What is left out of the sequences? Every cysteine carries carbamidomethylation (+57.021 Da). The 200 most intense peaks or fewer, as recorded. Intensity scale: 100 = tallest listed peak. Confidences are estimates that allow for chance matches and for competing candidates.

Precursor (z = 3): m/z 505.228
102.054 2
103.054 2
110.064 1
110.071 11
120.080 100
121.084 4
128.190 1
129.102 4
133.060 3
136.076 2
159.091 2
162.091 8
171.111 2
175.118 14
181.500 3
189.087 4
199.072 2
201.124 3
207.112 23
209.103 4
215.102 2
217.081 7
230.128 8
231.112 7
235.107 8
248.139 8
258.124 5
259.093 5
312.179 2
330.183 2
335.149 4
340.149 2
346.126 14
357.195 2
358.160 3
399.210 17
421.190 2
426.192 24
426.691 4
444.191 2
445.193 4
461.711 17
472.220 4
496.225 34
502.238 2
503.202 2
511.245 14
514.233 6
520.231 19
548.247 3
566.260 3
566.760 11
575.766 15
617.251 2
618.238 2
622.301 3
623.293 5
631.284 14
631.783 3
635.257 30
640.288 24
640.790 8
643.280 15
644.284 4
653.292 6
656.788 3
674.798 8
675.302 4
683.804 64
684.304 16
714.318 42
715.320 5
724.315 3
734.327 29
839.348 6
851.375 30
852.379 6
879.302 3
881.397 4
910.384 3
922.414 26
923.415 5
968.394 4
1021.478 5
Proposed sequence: FSEEVAHAEDSHR [very high]
Chemical formula: C63H92N20O24 | Calculated monoisotopic mass: 1512.6593 Da | Bonds covered: 12 of 12 | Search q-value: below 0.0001 | Protein's organism: Toxoplasma gondii | Measured neutral mass: 1512.662 Da | Order taken from the database: none
Annotated peaks:
m/z 175.118: y1
m/z 312.179: y2
m/z 399.210: y3
m/z 514.233: y4
m/z 643.280: y5
m/z 714.318: y6
m/z 851.375: y7
m/z 426.192: y7²⁺
m/z 922.414: y8
m/z 461.711: y8²⁺
m/z 1021.478: y9
m/z 511.245: y9²⁺
m/z 575.766: y10²⁺
m/z 640.288: y11²⁺
m/z 683.804: y12²⁺
m/z 235.107: b2
m/z 496.225: y4-H2O
m/z 502.238: y9-H2O²⁺
m/z 566.760: y10-H2O²⁺
m/z 631.284: y11-H2O²⁺
m/z 674.798: y12-H2O²⁺
m/z 207.112: a2
m/z 189.087: int SE-CO
m/z 199.072: int SE-H2O
m/z 209.103: int AH
m/z 217.081: int SE
m/z 259.093: int EE
m/z 340.149: int EEV-H2O
m/z 346.126: int SEE
m/z 358.160: int EEV
m/z 445.193: int SEEV
m/z 102.054: imm. E
m/z 110.071: imm. H
m/z 120.080: imm. F
m/z 121.084: imm. F+i
m/z 426.691: y7²⁺+i
m/z 631.783: y11-H2O²⁺+i
m/z 640.790: y11²⁺+i
m/z 644.284: y5+i
m/z 675.302: y12-H2O²⁺+i
m/z 684.304: y12²⁺+i
m/z 715.320: y6+i
m/z 852.379: y7+i
m/z 923.415: y8+i

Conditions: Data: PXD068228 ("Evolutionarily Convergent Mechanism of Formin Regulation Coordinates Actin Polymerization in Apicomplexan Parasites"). Origin (species): Toxoplasma gondii ME49. Sample details: strain: ME49; extract: in-gel tryptic digest. The sample was digested using trypsin. Run on Orbitrap Eclipse.